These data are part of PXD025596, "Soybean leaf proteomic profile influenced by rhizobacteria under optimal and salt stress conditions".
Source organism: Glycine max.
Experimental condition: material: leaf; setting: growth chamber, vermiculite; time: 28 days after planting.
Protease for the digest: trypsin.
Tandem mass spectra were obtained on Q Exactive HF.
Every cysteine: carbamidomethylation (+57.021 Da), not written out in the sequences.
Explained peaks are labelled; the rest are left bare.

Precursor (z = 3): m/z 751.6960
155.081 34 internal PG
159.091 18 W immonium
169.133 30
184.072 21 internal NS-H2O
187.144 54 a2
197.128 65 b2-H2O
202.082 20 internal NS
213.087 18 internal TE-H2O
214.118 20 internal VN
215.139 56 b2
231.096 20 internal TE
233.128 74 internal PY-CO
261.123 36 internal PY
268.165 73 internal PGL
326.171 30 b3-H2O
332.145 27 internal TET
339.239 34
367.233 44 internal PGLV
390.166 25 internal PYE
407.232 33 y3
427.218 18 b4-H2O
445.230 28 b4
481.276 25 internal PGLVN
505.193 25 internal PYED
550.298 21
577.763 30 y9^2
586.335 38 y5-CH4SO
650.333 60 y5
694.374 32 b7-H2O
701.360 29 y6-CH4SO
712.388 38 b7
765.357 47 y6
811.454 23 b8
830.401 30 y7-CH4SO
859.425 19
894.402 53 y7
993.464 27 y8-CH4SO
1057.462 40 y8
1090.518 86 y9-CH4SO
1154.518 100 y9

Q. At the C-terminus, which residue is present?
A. Lysine, K.

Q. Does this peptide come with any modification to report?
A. Yes (oxidation on M18).

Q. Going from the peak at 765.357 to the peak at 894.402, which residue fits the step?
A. The interval measures 129.045 and matches glutamate (E), residue mass 129.043.

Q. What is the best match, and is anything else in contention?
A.
1. LTETPGLVNSSPYEDGWM(ox)IK (0.99)